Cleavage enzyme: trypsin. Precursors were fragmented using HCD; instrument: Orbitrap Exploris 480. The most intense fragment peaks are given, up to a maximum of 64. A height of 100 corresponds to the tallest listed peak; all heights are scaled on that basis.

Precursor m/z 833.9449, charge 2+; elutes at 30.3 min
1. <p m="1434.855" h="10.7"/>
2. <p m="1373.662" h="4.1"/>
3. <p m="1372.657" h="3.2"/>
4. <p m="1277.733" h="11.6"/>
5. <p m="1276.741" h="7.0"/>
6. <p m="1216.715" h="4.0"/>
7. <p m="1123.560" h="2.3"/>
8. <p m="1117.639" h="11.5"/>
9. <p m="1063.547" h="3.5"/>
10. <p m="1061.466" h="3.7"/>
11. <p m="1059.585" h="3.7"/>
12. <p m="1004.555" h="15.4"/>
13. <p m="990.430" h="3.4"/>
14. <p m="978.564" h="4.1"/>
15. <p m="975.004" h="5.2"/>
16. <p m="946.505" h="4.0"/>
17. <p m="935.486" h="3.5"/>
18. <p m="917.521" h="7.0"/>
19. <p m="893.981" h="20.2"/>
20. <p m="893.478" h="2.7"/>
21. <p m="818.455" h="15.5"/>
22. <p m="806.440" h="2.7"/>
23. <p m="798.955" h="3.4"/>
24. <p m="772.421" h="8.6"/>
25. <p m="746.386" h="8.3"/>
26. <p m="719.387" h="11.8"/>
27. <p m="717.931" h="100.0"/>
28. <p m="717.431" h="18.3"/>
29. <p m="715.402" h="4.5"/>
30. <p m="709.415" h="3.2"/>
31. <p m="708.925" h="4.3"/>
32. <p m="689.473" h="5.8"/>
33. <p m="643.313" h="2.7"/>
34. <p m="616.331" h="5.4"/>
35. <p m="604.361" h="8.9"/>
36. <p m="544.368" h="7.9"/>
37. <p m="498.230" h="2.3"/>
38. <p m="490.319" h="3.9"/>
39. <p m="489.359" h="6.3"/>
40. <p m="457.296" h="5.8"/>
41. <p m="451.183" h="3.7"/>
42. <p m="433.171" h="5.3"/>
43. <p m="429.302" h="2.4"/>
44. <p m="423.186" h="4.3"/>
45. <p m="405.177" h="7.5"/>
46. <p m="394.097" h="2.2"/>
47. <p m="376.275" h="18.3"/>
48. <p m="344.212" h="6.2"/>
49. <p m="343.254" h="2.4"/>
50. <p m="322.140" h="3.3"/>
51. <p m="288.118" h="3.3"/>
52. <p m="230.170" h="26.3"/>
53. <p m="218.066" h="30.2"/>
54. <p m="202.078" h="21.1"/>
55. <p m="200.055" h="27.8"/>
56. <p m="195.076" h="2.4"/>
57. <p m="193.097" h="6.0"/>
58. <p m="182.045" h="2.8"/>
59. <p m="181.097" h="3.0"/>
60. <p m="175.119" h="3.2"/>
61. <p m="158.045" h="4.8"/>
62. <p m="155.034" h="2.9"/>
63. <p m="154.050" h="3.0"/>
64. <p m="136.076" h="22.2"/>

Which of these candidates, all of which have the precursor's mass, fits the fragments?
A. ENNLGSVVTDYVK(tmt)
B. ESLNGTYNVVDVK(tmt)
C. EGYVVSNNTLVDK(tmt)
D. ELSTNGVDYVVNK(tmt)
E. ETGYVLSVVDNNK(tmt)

Final answer: E, ETGYVLSVVDNNK(tmt).

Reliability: 0.99
Explained peaks:
136.076 imm Y
230.170 tag ion
288.118 b_3
322.140 TGY internal
376.275 y_1
423.186 a_4
433.171 b_4-18
451.183 b_4
490.319 y_2
604.361 y_3
719.387 y_4
818.455 y_5
917.521 y_6
1004.555 y_7
1117.639 y_8
1216.715 y_9